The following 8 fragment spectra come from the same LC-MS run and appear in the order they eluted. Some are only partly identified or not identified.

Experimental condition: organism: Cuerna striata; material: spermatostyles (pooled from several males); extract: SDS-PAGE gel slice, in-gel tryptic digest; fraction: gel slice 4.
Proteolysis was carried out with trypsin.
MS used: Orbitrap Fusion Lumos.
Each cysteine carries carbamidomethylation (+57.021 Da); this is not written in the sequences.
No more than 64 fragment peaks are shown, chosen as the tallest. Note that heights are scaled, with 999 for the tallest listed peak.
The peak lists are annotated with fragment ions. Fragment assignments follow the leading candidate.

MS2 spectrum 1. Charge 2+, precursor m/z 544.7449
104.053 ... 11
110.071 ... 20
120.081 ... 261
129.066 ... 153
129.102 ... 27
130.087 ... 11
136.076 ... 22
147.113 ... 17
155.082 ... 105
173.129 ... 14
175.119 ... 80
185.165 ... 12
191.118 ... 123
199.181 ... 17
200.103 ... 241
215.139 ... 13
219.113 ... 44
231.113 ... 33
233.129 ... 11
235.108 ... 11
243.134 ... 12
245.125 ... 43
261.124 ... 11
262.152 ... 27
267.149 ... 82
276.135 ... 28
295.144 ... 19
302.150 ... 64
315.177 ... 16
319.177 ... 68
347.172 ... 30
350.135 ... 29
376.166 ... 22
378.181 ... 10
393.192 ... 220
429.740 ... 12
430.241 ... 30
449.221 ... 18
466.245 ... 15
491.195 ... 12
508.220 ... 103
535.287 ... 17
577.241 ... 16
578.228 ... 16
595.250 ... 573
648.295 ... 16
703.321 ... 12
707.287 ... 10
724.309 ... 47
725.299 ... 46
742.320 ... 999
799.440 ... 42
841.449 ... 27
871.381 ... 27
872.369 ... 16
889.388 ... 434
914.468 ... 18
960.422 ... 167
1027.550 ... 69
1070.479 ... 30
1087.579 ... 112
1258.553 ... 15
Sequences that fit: unassigned

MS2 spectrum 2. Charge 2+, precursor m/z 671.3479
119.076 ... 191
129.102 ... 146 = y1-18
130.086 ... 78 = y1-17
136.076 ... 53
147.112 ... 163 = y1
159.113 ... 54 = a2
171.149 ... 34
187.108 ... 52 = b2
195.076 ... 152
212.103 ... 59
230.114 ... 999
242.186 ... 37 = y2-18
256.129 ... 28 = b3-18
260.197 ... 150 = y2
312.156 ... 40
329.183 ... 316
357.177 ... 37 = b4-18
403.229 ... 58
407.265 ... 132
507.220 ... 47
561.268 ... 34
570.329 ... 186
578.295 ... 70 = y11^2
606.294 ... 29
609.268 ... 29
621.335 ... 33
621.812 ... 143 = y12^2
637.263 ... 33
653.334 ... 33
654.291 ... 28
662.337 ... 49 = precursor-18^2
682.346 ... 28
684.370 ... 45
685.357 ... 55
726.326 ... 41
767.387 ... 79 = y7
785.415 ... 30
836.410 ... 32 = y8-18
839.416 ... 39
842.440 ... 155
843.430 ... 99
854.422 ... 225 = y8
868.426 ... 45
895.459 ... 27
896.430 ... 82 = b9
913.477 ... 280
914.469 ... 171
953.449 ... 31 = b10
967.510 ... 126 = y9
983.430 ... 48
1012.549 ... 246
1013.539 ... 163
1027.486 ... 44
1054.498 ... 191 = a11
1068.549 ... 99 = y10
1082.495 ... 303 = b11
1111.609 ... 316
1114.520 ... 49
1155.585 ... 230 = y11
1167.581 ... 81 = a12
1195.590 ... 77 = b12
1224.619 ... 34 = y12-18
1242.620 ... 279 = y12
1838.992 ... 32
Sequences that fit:
1) VSSTLSGLEGELK and a sodium ion in place of a proton (+21.982 Da), position not fixed by the fragments - 90%

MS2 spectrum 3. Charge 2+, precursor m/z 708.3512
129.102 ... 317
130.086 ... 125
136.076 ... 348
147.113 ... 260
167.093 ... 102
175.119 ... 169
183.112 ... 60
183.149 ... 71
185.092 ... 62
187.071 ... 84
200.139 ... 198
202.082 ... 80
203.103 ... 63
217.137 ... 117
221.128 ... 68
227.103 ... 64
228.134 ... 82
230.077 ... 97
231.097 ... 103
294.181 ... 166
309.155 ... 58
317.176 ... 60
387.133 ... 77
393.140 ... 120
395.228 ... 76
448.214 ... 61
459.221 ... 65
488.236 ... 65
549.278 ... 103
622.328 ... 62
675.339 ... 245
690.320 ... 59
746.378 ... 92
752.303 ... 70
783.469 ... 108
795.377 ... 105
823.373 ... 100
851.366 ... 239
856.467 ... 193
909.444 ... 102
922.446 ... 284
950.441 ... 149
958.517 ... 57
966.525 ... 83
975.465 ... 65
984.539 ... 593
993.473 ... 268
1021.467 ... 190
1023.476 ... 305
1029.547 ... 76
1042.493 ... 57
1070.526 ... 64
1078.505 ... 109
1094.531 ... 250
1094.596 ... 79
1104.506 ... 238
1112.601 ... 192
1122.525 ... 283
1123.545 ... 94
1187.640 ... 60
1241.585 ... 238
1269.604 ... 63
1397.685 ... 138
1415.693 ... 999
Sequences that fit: unassigned

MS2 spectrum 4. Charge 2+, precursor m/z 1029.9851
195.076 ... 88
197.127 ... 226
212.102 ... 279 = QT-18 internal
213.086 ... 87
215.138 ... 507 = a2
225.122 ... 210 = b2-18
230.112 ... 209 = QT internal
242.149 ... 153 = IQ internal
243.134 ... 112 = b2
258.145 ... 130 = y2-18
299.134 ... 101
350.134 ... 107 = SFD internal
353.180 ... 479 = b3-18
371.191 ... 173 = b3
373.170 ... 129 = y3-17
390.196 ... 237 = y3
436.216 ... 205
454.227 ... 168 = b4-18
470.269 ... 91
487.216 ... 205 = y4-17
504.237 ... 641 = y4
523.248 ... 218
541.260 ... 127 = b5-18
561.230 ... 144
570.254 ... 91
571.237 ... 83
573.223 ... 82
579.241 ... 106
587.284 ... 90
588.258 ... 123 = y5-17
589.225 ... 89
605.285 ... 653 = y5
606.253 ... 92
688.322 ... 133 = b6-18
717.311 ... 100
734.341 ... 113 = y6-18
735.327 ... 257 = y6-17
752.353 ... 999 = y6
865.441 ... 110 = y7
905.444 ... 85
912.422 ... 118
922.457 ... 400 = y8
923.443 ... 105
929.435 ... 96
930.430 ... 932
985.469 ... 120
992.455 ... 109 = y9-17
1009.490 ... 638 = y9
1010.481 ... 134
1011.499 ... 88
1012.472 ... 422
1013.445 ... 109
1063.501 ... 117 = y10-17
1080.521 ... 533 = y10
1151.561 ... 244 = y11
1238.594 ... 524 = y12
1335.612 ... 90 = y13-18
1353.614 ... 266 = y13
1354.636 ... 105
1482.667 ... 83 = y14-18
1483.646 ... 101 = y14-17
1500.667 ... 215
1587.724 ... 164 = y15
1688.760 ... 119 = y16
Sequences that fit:
1) EIQTSFDSAASGIFTNNEK - 75%

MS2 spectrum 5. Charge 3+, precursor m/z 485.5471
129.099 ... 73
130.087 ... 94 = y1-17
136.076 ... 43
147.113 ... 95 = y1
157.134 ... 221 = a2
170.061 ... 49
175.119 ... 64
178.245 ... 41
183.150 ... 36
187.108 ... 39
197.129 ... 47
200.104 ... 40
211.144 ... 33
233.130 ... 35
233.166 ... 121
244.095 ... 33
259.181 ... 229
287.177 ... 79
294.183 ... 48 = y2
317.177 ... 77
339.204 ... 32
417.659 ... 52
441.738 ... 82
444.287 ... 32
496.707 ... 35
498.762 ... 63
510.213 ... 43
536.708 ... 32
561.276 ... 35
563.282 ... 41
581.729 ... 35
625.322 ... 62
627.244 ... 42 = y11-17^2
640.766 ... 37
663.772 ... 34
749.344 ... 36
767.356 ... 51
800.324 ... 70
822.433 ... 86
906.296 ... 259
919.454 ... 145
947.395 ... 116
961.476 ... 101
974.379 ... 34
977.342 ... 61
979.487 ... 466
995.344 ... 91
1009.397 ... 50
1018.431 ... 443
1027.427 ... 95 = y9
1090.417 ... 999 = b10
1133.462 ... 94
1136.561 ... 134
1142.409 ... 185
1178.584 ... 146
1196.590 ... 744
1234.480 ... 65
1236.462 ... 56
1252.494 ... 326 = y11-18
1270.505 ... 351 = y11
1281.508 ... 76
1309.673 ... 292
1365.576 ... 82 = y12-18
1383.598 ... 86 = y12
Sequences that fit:
1) AINEAFGSFDAFK + a calcium ion in place of two protons (+37.947 Da) (site open) - 90%

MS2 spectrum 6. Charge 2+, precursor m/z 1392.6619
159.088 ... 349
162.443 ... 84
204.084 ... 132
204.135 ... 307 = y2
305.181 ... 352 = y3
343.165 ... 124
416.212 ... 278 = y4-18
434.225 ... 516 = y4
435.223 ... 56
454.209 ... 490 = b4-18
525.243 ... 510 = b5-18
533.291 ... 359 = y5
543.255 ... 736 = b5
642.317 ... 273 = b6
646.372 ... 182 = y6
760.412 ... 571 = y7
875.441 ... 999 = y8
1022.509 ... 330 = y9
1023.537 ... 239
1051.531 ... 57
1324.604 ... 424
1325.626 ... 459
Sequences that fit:
1) EGVWAVSDQFNQVSSQFN(+0.98)NIVETGK - 85%
2) EGVWAVSDQFNQVSSQFNN(+0.98)IVETGK - 5%
Modified residues: deamidation on N18; Share of listed intensity explained: 75%; Order not shown by the fragments: E1-A5, S7-Q16, G24-K25

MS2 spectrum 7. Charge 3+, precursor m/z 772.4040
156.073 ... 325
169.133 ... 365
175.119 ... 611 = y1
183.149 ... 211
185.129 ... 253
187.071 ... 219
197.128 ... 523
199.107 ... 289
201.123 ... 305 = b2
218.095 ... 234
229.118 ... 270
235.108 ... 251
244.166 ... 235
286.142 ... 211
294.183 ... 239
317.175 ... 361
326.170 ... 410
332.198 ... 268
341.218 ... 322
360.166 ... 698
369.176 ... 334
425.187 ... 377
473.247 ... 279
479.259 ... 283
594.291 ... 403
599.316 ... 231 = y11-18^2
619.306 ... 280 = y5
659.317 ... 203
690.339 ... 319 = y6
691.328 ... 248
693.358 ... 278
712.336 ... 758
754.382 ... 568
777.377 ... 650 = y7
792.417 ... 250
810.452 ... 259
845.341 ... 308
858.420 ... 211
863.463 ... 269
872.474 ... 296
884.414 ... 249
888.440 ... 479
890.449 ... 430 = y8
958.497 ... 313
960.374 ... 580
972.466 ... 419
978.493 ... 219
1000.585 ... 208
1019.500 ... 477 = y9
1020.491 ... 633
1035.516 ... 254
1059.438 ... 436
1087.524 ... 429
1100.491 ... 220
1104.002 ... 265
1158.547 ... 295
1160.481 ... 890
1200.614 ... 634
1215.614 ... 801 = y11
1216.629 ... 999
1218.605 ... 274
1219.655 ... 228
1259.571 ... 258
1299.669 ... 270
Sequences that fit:
1) LSGWVDTQVIPVELSASDLER with an M+1 precursor - 90%
Modified residues: none; Share of listed intensity explained: 17%; Order not shown by the fragments: L1-S2, G3-I10, P11-V12, S17-E20

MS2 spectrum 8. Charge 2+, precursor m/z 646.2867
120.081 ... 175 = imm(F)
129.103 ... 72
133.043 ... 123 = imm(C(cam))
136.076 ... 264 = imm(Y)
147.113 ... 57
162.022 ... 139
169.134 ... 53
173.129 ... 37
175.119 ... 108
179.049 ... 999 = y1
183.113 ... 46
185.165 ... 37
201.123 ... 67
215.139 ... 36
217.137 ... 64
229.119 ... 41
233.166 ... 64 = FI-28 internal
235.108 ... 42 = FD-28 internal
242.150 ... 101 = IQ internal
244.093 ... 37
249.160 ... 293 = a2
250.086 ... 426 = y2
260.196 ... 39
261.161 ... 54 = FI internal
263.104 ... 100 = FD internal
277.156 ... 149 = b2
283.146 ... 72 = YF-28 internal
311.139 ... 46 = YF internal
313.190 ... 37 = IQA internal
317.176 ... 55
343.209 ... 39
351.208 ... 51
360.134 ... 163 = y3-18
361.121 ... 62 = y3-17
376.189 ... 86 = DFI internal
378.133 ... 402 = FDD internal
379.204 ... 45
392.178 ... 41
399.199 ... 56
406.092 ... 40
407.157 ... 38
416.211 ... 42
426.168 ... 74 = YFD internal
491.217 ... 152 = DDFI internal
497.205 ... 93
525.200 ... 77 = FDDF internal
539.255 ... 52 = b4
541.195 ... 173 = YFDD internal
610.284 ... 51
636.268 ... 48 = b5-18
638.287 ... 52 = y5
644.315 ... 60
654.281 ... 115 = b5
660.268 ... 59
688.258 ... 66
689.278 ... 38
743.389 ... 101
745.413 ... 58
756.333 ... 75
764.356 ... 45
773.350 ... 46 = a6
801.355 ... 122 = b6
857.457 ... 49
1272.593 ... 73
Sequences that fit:
1) IYFDDFIQAC - 99%
Modified residues: only the fixed ones; Share of listed intensity explained: 69%; Order not shown by the fragments: I1-Y2, F3-D4, I7-Q8